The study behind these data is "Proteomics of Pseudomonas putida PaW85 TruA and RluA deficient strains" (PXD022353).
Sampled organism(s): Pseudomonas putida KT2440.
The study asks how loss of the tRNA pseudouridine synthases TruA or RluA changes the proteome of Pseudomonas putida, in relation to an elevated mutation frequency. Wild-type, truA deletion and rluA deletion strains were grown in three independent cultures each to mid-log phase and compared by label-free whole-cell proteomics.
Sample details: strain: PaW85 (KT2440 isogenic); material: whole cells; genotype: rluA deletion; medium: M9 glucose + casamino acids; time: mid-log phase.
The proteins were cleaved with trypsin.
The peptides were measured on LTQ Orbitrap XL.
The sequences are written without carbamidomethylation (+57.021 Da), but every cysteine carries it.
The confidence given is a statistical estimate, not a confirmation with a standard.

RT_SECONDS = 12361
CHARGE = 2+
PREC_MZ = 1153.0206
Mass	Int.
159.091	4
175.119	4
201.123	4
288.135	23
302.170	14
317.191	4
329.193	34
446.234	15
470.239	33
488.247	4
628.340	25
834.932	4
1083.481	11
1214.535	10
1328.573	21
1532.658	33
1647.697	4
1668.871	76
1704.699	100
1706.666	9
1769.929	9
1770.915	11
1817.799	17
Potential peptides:
  TVTWIGDGFNMCNSYIEAAR (almost certain, 99%)
Mods: only the fixed ones
Molecular formula: C100H149N27O32S2
Calculated mass: 2304.0303 Da
Error: -1.6 ppm
Matched intensity: 64%
Backbone bonds with an ion: 12 of 19
Species: Pseudomonas putida
Order taken from the database: T1-V2, G8-F9, C12-I16
Explained peaks: immonium W (159.091), y1 (175.119), b2 (201.123), internal TW (288.135), b3 (302.170), y3 (317.191), y4 (446.234), b4-H2O (470.239), b4 (488.247), y9 (1083.481), y10 (1214.535), y11 (1328.573), y13 (1532.658), y14 (1647.697), y15 (1704.699), y16 (1817.799)